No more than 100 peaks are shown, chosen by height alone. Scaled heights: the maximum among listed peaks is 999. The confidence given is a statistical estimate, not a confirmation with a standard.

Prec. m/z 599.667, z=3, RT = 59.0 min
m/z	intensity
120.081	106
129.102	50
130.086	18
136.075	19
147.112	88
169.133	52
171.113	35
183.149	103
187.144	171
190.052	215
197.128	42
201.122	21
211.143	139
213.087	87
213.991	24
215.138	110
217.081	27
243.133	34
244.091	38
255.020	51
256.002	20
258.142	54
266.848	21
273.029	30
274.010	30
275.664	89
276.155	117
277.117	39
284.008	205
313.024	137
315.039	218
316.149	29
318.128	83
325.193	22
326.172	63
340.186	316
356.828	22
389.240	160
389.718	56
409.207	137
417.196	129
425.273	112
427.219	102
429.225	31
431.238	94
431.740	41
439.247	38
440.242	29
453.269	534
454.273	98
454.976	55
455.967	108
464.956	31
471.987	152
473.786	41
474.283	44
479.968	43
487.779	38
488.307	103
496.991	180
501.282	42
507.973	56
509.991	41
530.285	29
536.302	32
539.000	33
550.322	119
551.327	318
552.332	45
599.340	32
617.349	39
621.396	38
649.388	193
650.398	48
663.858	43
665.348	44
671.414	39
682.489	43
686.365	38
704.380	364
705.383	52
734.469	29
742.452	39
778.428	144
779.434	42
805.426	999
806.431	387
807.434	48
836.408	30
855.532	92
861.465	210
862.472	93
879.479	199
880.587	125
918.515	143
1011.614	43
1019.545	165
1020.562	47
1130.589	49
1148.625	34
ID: PLEIPVETITSEVIEK
Confidence: 0.99
Other contenders: n/a
Calculated mass: 1795.9819 Da | Matched intensity: 60% | Backbone bonds with an ion: 14 of 15 | Protein's organism: Homo sapiens | Neutral mass: 1795.979 Da
Annotation: 129.10 y1-H2O, 130.09 y1-NH3, 147.11 y1, 169.13 internal PV-CO, 183.15 a2, 187.14 internal TI-CO, 197.13 internal PV, 211.14 b2, 215.14 internal TI, 217.08 internal SE, 243.13 internal LE, 258.14 y2-H2O, 276.16 y2, 316.15 internal SEV, 318.13 internal TSE, 326.17 internal PVE, 340.19 b3, 389.24 y3, 417.20 internal TSEV, 425.27 a4, 427.22 internal PVET, 453.27 b4, 454.27 b4 isotope, 488.31 y4, 501.28 y9-H2O++, 550.32 b5, 617.35 y5, 621.40 a6, 649.39 b6, 663.86 y12-H2O++, 686.37 y6-H2O, 704.38 y6, 705.38 y6 isotope, 778.43 b7, 779.43 b7 isotope, 805.43 y7, 806.43 y7 isotope, 807.43 y7 2nd isotope, 861.47 b8-H2O, 862.47 b8-H2O isotope, 879.48 b8, 918.52 y8, 1130.59 y10-H2O

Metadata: Sampled organism(s): Homo sapiens. Fragmentation | HCD.